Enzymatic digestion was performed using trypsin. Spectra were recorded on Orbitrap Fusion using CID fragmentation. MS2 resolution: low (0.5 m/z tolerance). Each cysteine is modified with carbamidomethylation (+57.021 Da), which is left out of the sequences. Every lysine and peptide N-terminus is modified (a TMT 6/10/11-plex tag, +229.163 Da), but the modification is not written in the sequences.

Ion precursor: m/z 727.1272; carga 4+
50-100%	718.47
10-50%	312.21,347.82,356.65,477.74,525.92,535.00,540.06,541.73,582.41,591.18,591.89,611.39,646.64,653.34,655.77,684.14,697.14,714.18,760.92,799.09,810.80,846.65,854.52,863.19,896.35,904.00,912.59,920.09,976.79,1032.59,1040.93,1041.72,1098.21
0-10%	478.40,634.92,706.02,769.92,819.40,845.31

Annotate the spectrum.
* 535.00 = b7 2+
* 863.19 = y14 2+
* 976.79 = y16 2+
* 799.09 = y13 2+
* 477.74 = b6 2+
* 912.59 = b14 2+
* 1040.93 = y17 2+
* 356.65 = b4 2+
* 541.73 = y8 2+
* 312.21 = y2
* 653.34 = y5
* 760.92 = b11-H2O 2+
* 540.06 = y4
* 896.35 = y7
* 611.39 = b3
* 769.92 = b11 2+
* 706.02 = b10 2+
* 819.40 = b12 2+
* 634.92 = y10 2+

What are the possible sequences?
MLHTIENIQTQVADWNEILDHR - 99%

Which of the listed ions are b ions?
b3, b4, b6, b7, b10, b11, b12 and b14.

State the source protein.
Ubiquitin hydrolase (PAPYR_2143, A0ABQ8UTZ8), residues 1016 to 1037.